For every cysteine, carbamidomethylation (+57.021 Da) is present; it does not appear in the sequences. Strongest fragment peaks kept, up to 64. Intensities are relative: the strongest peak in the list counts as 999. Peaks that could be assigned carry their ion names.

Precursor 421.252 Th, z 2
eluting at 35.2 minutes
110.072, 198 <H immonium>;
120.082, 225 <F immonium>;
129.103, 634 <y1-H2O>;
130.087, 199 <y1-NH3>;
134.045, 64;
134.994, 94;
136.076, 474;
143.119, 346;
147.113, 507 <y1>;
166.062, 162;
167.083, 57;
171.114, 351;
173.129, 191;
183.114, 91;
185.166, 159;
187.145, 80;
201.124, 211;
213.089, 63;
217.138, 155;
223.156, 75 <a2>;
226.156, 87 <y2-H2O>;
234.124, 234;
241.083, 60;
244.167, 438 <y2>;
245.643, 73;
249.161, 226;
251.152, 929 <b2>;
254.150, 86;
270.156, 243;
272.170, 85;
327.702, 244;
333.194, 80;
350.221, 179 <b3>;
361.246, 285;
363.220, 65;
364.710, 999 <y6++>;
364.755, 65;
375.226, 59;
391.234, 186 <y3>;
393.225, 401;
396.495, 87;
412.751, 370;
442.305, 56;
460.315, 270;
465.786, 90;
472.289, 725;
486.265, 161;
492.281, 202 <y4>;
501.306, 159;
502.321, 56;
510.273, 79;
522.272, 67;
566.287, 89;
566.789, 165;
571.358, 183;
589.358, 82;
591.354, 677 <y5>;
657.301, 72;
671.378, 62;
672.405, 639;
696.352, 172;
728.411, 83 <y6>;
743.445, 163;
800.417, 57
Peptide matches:
* LHVTFPK: 0.99
PTMs: none
Explained intensity: 40%
Protein: Poly(A)-specific ribonuclease PARN (PARN, O95453)
Residues: 448-454
Residues whose order the peaks leave open: none

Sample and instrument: The sample was taken from Homo sapiens. Fragmentation | HCD.